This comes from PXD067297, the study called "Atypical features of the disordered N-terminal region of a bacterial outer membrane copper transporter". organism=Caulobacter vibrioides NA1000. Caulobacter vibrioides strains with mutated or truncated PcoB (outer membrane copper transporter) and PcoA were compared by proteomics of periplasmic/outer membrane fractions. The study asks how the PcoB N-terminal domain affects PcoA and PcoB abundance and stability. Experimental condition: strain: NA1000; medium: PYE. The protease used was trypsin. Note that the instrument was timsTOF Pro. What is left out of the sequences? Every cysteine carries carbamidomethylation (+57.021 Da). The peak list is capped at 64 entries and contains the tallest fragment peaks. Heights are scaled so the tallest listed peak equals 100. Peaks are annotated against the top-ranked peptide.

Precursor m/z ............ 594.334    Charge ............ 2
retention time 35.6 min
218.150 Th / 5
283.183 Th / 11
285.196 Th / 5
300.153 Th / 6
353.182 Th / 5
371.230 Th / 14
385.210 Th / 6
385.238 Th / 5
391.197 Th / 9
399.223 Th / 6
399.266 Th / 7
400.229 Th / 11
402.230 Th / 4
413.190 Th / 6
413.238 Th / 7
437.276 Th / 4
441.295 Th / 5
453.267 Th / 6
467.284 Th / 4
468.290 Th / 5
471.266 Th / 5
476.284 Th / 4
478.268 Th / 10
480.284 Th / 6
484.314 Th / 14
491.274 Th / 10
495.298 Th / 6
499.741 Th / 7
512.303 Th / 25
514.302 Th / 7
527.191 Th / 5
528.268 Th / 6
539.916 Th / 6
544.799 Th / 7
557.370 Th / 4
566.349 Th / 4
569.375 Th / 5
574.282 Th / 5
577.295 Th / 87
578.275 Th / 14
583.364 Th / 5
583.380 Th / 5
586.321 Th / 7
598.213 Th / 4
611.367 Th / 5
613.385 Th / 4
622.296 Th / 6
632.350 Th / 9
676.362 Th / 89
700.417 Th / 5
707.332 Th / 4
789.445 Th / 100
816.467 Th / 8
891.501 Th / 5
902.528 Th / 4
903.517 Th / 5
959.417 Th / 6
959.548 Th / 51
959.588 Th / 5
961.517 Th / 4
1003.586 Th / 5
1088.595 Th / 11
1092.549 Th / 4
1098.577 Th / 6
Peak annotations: 371.230 = a4 | 391.197 = y3 | 399.223 = b4 | 413.238 = int(EGLL) | 471.266 = y9-H2O 2+ | 480.284 = y9 2+ | 484.314 = a5 | 512.303 = b5 | 544.799 = y10 2+ | 577.295 = y5 | 583.380 = a6 | 611.367 = b6 | 676.362 = y6 | 789.445 = y7 | 902.528 = y8 | 959.548 = y9 | 1088.595 = y10
Ranking: {"VEGLLVSVSER": "99%"}
Monoisotopic mass: 1186.6558 Da; Backbone bonds with an ion: 7 of 10; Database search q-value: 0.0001; Protein match: PurR-family transcriptional regulator (CCNA_00609, A0A0H3C549); Organism: Caulobacter vibrioides; Neutral mass: 1186.653 Da; Order not fixed by the main ion series: S7-V8, S9-R11
Another precursor seems to contribute: GELVEALPYAK/2 at m/z 595.33, with 218.150 = y2 | 300.153 = b3 | 478.268 = y4 | 528.268 = b5 | 1003.586 = y9